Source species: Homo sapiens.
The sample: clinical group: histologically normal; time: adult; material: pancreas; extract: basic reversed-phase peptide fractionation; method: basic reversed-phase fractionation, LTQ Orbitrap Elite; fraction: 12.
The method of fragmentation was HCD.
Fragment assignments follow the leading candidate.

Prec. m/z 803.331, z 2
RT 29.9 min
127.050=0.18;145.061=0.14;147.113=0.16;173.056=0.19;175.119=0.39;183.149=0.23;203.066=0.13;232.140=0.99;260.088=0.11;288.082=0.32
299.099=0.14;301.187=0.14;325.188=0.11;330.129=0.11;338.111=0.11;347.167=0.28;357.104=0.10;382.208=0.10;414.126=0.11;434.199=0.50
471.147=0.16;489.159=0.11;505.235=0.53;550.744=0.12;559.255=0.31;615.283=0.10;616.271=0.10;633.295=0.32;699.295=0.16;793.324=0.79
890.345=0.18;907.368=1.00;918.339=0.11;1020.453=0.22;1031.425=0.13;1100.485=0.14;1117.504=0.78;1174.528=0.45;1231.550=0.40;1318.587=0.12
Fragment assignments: 175.119 y1, 232.140 y2, 347.167 y3, 434.199 y4, 505.235 y5, 633.295 y6, 793.324 y7, 907.368 y8, 1020.453 y9, 1117.504 y10, 559.255 y10²⁺, 1174.528 y11, 1231.550 y12, 616.271 y12²⁺, 1318.587 y13, 173.056 b2, 288.082 b3, 489.159 b6, 699.295 b8, 615.283 y6-H2O, 890.345 y8-NH3, 1100.485 y10-NH3, 550.744 y10-NH3²⁺, 357.104 b4-H2O, 414.126 b5-H2O, 471.147 b6-H2O, 145.061 a2, 260.088 a3, 203.066 internal DS, 325.188 internal PLN, 382.208 internal GPLN
Proposed peptide: N[Deamidated]GDSGGPLNC[Carbamidomethyl]QASDGR
Estimated confidence: firm, 99%
Mods: deamidation on N1 and carbamidomethylation on C10
Chemical formula: C60H96N22O28S
Calculated mass: 1604.6485 Da
Share of listed intensity explained: 88%
Observed mass: 1604.647 Da